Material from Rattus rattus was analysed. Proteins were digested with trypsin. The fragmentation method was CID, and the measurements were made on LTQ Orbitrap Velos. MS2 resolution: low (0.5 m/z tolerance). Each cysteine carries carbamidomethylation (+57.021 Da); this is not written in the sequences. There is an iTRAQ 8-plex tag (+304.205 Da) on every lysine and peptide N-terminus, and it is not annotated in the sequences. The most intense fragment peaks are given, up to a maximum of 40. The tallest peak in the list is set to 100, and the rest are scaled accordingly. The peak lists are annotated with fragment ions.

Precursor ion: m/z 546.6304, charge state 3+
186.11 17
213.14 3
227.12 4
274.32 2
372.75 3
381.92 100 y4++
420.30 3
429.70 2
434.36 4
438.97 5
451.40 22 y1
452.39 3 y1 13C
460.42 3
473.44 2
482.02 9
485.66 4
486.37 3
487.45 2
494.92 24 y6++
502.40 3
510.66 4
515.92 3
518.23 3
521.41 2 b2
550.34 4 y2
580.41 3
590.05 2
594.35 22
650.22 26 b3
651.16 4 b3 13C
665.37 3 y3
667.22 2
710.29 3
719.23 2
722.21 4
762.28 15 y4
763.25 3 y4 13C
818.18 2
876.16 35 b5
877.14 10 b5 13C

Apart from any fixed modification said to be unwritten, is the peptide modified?
No modifications to list.

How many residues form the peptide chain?
Number of residues: 9.

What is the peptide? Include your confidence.
ESEPEPDVK [high]

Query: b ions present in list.
b2, b3 and b5.

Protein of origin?
A-kinase anchor protein 10, mitochondrial (Akap10, A0A8I6ABZ8, Rattus norvegicus), residues 602 to 610 (other genes whose proteins hold it: 1).

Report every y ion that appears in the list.
y1, y2, y3, y4 and y6.

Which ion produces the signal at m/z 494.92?
m/z 494.92 corresponds to y6++, i.e. the last 6 residues (PEPDVK), charge 2+.